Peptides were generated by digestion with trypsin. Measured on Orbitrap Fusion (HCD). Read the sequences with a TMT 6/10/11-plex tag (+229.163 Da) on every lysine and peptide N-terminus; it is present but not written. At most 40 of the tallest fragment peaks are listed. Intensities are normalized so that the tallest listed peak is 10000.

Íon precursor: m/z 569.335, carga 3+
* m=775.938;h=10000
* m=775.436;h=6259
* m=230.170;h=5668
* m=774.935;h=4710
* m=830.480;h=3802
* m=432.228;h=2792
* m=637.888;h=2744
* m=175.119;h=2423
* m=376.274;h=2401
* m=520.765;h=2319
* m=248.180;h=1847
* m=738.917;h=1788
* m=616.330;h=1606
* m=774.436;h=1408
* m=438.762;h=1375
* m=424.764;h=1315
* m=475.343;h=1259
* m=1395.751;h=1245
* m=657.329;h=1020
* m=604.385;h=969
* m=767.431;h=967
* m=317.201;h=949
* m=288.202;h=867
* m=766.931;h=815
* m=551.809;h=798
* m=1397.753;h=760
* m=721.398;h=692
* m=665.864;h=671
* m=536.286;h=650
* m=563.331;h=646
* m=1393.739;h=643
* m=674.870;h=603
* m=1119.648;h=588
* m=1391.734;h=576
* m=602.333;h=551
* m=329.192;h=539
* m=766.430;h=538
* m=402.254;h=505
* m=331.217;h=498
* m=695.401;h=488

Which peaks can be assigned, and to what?
- y1 +K, 376.274
- y2 +V, 475.343
- y3 +E, 604.385
- y5 +PE, 830.480
- y7++ +SK, 637.888
- y8++ +D, 695.401
- b1 +S, 317.201
- b2 +D, 432.228
- b4++ +SK, 438.762
- b6++ +PE, 551.809
- b7++ +E, 616.330
- b8++ +V, 665.864
- precursor-H2O+++, 563.331
- cleaved tag, 230.170

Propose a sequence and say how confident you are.
1) SDSKPEEVK [high]

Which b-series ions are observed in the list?
b1, b2, b4, b6, b7 and b8.

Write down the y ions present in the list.
y1, y2, y3, y5, y7 and y8.

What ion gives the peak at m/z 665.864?
At m/z 665.864: b8++, corresponding to the first 8 residues (SDSKPEEV), charge 2+.